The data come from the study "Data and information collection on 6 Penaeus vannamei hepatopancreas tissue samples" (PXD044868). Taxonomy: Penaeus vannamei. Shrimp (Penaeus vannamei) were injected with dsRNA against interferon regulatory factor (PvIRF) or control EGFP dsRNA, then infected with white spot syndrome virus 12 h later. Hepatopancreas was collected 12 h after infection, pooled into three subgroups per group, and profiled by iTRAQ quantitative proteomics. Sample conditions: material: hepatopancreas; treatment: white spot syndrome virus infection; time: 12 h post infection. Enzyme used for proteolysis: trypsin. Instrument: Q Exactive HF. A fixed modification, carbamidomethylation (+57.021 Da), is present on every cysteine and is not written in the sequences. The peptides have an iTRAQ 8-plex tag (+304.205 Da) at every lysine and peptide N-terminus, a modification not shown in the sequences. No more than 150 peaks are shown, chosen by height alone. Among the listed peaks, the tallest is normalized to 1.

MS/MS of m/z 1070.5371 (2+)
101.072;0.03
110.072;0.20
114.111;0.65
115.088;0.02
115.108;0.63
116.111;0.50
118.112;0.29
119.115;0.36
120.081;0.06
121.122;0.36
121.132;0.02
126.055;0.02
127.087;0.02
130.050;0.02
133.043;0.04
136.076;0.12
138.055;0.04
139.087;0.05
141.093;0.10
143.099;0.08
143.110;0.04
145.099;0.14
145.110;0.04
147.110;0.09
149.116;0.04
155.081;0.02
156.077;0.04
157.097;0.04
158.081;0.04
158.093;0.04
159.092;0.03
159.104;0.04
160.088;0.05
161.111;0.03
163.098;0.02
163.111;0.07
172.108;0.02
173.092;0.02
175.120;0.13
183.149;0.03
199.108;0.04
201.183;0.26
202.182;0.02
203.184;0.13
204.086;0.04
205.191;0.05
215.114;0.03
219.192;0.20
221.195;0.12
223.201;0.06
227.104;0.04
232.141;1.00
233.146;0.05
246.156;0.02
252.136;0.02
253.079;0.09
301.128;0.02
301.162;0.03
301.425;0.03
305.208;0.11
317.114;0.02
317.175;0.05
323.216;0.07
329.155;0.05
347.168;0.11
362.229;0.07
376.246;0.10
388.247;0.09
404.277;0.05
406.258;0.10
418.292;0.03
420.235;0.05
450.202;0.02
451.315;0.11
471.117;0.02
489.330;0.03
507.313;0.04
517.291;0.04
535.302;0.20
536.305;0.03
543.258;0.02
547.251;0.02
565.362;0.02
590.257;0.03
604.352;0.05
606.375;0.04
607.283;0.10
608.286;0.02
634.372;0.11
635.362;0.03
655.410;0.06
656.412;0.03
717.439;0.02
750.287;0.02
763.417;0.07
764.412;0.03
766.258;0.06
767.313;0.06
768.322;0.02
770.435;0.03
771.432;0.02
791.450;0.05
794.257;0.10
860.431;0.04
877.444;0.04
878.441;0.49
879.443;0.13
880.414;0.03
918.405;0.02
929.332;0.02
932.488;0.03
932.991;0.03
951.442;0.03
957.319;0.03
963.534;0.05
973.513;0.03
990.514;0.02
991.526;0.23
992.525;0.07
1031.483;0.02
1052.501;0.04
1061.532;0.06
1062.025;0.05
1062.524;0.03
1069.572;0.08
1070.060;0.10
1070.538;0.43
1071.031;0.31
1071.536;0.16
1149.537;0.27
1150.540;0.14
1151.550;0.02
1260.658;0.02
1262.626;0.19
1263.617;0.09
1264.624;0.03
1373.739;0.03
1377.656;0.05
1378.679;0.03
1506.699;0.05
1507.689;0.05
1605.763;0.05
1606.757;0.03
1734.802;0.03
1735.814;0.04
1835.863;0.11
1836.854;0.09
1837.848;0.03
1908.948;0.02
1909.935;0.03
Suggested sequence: TEVEDIPTALCPYN[+0.9840]GR 0.99
Molecular formula: C85[13C]7H146N23[15N]O32S
Theoretical neutral mass: 2139.0461 Da
Precursor error: +6.3 ppm
Matched intensity: 64%
Bonds covered: 14 of 15
Source protein: Splicing factor 3B subunit 3 (C7M84_002322, A0A3R7PPX7)
Taxon: Penaeus vannamei
Precursor neutral mass: 2139.060 Da
Stretches of unproven order: P12-Y13
Explained peaks: 114.111 [tag reporter], 115.108 [tag reporter], 116.111 [tag reporter], 118.112 [tag reporter], 119.115 [tag reporter], 121.122 [tag reporter], 133.043 [immonium C(cam)], 136.076 [immonium Y], 155.081 [int(TA-H2O)], 158.093 [y1-NH3], 173.092 [int(TA)], 175.120 [y1], 199.108 [int(PT)], 215.114 [y2-NH3], 232.141 [y2], 233.146 [y2 M+1], 329.155 [y3-H2O], 347.168 [y3], 406.258 [b1], 507.313 [a2], 517.291 [b2-H2O], 535.302 [b2], 536.305 [b2 M+1], 543.258 [int(PTALC)], 590.257 [y5-NH3], 606.375 [a3], 607.283 [y5], 608.286 [y5 M+1], 634.372 [b3], 750.287 [y6-NH3], 763.417 [b4], 767.313 [y6], 768.322 [y6 M+1], 860.431 [b5-H2O], 878.441 [b5], 879.443 [b5 M+1], 880.414 [y7], 951.442 [y8], 963.534 [a6], 973.513 [b6-H2O], 991.526 [b6], 992.525 [b6 M+1], 1052.501 [y9], 1061.532 [parent-H2O²⁺], 1062.025 [parent-H2O²⁺ M+1], 1062.524 [parent-H2O²⁺ M+2], 1070.538 [parent²⁺], 1071.031 [parent²⁺ M+1], 1071.536 [parent²⁺ M+2], 1149.537 [y10], 1150.540 [y10 M+1], 1151.550 [y10 M+2], 1260.658 [b9], 1262.626 [y11], 1373.739 [b10], 1377.656 [y12], 1506.699 [y13], 1605.763 [y14], 1606.757 [y14 M+1], 1734.802 [y15], 1735.814 [y15 M+1], 1908.948 [b14]